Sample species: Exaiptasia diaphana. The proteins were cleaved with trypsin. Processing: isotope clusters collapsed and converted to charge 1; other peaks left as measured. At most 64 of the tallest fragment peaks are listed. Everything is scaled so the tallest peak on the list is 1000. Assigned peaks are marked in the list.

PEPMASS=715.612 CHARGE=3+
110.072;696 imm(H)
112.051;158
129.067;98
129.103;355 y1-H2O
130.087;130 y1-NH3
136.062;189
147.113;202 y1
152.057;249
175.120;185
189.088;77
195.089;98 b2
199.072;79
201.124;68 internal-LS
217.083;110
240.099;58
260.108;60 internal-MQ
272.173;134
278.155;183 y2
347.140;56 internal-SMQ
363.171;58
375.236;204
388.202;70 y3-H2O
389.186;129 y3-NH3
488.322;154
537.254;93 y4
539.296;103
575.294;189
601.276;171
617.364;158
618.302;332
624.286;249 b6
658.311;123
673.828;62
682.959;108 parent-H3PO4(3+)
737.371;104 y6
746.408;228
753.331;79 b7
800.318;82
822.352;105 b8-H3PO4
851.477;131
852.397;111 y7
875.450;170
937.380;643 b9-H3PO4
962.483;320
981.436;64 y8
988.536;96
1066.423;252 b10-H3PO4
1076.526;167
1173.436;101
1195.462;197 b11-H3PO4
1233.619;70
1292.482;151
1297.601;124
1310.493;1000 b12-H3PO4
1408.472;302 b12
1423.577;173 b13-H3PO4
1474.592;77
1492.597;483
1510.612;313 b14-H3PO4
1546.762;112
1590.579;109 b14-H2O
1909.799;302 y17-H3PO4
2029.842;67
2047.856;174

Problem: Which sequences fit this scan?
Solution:
#1 HGSRGEES(ph)DEEDLSMQMK [probable]

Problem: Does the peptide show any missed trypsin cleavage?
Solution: 1 (after R4).